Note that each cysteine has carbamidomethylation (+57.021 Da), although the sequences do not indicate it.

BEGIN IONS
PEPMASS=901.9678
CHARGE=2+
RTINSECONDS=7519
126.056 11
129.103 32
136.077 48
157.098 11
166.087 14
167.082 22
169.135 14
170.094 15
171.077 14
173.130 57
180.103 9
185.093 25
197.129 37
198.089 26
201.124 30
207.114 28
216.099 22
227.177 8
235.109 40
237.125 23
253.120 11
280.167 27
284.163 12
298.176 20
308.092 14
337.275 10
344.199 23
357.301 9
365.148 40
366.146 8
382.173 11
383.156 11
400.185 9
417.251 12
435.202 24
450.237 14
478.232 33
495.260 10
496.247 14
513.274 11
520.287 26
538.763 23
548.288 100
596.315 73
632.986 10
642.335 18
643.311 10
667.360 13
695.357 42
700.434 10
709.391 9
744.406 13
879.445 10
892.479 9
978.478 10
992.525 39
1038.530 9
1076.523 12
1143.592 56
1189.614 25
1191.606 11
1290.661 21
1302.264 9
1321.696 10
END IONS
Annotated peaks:
* 166.087 = y1 +F
* 253.120 = y2 +S
* 596.315 = y5 +PVF
* 709.391 = y6 +I
* 1143.592 = y10
* 1290.661 = y11 +F
* 216.099 = b2 +QS
* 400.185 = b4 +PS
* 513.274 = b5 +L
* 235.109 = y2-H2O
* 198.089 = b2-H2O
* 382.173 = b4-H2O
* 383.156 = b4-NH3
* 495.260 = b5-H2O
* 496.247 = b5-NH3
* 642.335 = b6-H2O
* 643.311 = b6-NH3
* 1076.523 = b10-H2O
* 538.763 = b10-H2O²⁺
* 1189.614 = b11-H2O
* 280.167 = int(PSL-H2O)
* 298.176 = int(PSL)
* 344.199 = int(PVF)
* 435.202 = int(PEAH)
* 548.288 = int(PEAHI)
Call: QSPSLFPEAHIPVFSF
How sure: 0.95
Modified residues: none; Mass error: +9.5 ppm; From protein: Secreted salivary gland peptide, putative (IscW_ISCW018438, B7PN69); Position in protein: 41-56; Species: Ixodes scapularis

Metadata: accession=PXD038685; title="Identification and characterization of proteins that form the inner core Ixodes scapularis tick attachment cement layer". Organisms in this study: Ixodes scapularis and Oryctolagus cuniculus. Recorded for this sample: extract: urea protein extract, trypsin digest. Enzyme used for proteolysis: trypsin. Instrument = Q Exactive HF.